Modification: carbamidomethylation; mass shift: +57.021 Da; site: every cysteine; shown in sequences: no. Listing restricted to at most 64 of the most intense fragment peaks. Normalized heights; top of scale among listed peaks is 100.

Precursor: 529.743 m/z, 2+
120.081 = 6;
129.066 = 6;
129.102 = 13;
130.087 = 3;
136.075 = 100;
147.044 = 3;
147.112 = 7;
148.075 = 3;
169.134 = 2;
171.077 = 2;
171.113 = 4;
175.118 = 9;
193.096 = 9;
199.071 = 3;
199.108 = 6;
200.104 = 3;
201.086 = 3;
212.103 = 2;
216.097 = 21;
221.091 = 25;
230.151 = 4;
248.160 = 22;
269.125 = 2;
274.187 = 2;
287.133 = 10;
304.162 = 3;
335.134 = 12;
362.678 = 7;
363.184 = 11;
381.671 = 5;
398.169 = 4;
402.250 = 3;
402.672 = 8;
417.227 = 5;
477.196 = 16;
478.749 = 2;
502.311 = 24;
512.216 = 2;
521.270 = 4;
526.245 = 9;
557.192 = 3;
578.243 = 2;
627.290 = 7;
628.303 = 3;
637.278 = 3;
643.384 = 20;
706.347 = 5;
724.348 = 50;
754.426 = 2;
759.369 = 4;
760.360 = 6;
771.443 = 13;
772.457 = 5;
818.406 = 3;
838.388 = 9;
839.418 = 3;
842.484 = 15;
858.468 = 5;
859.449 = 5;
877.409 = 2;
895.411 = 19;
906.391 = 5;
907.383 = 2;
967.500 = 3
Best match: YGNPTYDTK (confidence 0.99)
Modifications: none | Chemical formula: C47H67N11O17 | Intensity explained: 60% | Bonds covered: 8 of 8 | Organism: Caenorhabditis elegans | Neutral mass: 1057.471 Da | Order not fixed by the main ion series: none
Peak labels:
129.102 → y1-H2O
130.087 → y1-NH3
136.075 → imm Y
147.112 → y1
171.113 → int. PT-CO
193.096 → a2
199.108 → int. PT
212.103 → int. NP
221.091 → b2
230.151 → y2-H2O
248.160 → y2
269.125 → int. GNP
335.134 → b3
362.678 → y6++
363.184 → y3
477.196 → int. PTYD
526.245 → y4
578.243 → int. PTYDT
627.290 → y5
706.347 → y6-H2O
724.348 → y6
838.388 → y7
877.409 → y8-H2O
895.411 → y8

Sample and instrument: Sample origin: Caenorhabditis elegans. Experimental condition: material: embryos; treatment: heat stress (26 °C); extract: GFP-Trap immunoprecipitation. Proteins were subjected to digestion with trypsin. Mass spectrometer Orbitrap Exploris 480, fragmentation HCD.